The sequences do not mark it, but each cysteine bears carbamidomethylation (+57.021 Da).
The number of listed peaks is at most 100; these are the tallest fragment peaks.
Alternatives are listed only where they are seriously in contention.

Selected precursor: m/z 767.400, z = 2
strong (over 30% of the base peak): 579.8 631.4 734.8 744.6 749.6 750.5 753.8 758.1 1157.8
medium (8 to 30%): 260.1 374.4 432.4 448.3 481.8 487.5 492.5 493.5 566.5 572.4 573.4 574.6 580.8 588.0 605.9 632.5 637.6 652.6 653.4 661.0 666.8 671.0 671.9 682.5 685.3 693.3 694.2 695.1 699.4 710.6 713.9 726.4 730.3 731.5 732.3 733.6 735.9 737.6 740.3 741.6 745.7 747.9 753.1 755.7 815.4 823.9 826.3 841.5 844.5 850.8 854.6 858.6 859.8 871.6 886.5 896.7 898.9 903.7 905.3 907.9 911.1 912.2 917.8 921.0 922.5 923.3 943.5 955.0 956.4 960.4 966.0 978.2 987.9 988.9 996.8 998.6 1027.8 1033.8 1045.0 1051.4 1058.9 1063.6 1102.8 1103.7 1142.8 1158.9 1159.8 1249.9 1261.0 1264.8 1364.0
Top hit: VANFDENLGSLNLK
Probability: 0.99
Other candidates: -
PTMs: none
Molecular formula: C67H108N18O23
Cleavages seen: 9 of 13
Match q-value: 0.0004
Observed mass: 1532.785 Da
Assigned peaks:
374.4 → y3
432.4 → b4
487.5 → y4
574.6 → y5
631.4 → y6
632.5 → y6 13C
744.6 → y7
745.7 → y7 13C
758.1 → precursor-H2O++
858.6 → y8
886.5 → b8-NH3
943.5 → b9-NH3
960.4 → b9
1102.8 → y10
1249.9 → y11
1364.0 → y12

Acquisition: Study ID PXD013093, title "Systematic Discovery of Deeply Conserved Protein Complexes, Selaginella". Organism: Selaginella moellendorffii. Proteolysis was carried out with trypsin. The mass spectrometer used for acquisition was Orbitrap Fusion Lumos. Low-resolution MS/MS; allow 0.5 m/z on fragment masses.